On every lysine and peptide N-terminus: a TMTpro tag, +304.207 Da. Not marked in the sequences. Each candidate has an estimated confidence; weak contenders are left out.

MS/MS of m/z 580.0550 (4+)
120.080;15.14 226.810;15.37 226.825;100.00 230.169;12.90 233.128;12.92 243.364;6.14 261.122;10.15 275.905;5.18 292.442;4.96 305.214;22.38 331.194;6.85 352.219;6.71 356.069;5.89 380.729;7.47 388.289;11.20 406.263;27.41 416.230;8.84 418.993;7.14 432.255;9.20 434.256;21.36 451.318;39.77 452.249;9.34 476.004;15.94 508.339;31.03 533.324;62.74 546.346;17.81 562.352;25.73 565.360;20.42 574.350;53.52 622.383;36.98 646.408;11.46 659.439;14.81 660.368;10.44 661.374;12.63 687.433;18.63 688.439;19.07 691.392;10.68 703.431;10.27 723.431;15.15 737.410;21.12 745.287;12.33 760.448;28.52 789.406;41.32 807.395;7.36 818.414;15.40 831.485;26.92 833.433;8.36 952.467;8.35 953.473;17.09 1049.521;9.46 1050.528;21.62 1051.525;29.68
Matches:
* EVIGGAFSEDGPMTGGGK: very high
Mods: only the fixed ones
Mass error: -0.3 ppm
Protein: Uncharacterized protein (Bd2443, Q6MKF1)
Protein positions: 377-394
Protein's organism: Bdellovibrio bacteriovorus
Precursor neutral mass: 2316.191 Da
Order taken from the database: F7-M13
Peaks accounted for: 451.318 is y_1+ | 508.339 is y_2+ | 565.360 is y_3+ | 622.383 is y_4+ | 723.431 is y_5+ | 434.256 is b_1+ | 533.324 is b_2+ | 646.408 is b_3+ | 703.431 is b_4+ | 760.448 is b_5+ | 831.485 is b_6+ | 406.263 is a_1+ | 120.080 is Imm-F | 305.214 is intact tag
Probable second peptide in the scan: TPAIPYEDLSVAR/3 at m/z 579.32, with 432.255 is y_4+ | 574.350 is b_3+ | 660.368 is y_6+ | 687.433 is b_4+ | 789.406 is y_7+ | 952.467 is y_8+ | 1049.521 is y_9+

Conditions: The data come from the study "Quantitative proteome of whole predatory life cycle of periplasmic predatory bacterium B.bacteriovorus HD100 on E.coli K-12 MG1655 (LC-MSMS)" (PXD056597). This sample is of Bdellovibrio bacteriovorus HD100 origin. Recorded for this sample: strain: HD100 and K-12 MG1655; material: cell pellet; genotype: wild type; medium: Ca/HEPES buffer. The digestion used trypsin. Spectrometer: Orbitrap Fusion Lumos.